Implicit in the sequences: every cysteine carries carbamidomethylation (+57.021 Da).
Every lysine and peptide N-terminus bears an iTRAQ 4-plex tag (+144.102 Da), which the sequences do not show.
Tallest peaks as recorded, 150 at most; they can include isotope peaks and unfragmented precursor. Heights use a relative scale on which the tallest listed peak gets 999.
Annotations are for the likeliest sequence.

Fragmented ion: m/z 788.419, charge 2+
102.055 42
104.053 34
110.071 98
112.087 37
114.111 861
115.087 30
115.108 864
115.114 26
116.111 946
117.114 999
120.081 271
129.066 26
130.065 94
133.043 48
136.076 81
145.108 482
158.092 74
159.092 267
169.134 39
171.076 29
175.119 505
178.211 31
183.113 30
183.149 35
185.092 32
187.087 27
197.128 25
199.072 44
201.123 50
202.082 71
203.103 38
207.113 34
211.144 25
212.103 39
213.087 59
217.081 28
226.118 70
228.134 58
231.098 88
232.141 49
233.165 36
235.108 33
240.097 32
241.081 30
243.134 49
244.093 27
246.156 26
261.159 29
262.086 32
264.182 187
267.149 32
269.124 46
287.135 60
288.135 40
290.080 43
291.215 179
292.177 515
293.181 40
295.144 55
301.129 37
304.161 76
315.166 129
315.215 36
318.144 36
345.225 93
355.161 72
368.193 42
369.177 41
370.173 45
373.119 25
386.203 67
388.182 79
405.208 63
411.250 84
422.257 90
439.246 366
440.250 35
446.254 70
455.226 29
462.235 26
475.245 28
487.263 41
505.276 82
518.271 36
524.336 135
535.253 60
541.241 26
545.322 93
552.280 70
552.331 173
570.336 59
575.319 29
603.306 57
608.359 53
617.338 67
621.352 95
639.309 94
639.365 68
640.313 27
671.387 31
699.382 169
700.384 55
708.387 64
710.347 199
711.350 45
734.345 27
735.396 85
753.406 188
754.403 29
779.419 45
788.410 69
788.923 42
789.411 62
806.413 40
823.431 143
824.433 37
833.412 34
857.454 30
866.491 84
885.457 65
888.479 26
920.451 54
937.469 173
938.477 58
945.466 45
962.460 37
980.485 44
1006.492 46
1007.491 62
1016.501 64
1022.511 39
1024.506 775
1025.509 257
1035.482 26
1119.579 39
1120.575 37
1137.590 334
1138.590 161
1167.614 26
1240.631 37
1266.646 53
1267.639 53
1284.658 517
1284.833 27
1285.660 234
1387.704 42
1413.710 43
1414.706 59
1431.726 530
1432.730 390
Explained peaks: 102.055 imm(E), 112.087 imm(R-NH3), 114.111 reporter ion, 115.108 reporter ion, 115.114 reporter ion, 116.111 reporter ion, 117.114 reporter ion, 120.081 imm(F), 145.108 tag ion, 158.092 y1-NH3, 175.119 y1, 183.113 internal IS-H2O, 201.123 internal IS, 202.082 internal SN, 203.103 internal TE-CO, 207.113 internal SF-CO, 213.087 internal TE-H2O, 228.134 internal NL, 231.098 internal TE, 233.165 internal FI-CO, 235.108 internal SF, 261.159 internal FI, 264.182 a1, 287.135 y2-NH3, 292.177 b1, 293.181 b1 isotope, 304.161 y2, 315.166 internal ISN, 386.203 internal SNLA, 388.182 y3-NH3, 405.208 y3, 411.250 a2, 439.246 b2, 440.250 b2 isotope, 462.235 internal FISN, 524.336 a3, 535.253 y4-NH3, 552.280 y4, 552.331 b3, 621.352 b4-H2O, 639.309 y5, 639.365 b4, 640.313 y5 isotope, 710.347 y6, 711.350 y6 isotope, 735.396 b5-H2O, 753.406 b5, 754.403 b5 isotope, 779.419 p-H2O^2+, 823.431 y7, 824.433 y7 isotope, 866.491 b6, 920.451 y8-NH3, 937.469 y8, 938.477 y8 isotope, 1006.492 y9-H2O, 1024.506 y9, 1025.509 y9 isotope, 1119.579 y10-H2O, 1120.575 y10-H2O isotope, 1137.590 y10, 1138.590 y10 isotope, 1266.646 y11-H2O, 1267.639 y11-NH3, 1284.658 y11, 1285.660 y11 isotope
Candidate peptides:
* FFISNLASFTER | 99%
Theoretical neutral mass: 1574.8215 Da
Intensity explained: 70%
Measured neutral mass: 1574.823 Da
Order not shown by the fragments: none

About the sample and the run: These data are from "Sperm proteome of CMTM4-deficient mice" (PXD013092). Sample organism: Mus musculus. Sample details: material: sperm; itraq mix: Cmtm4 knockout and wild type. Proteins were digested with trypsin. Which instrument? Q Exactive.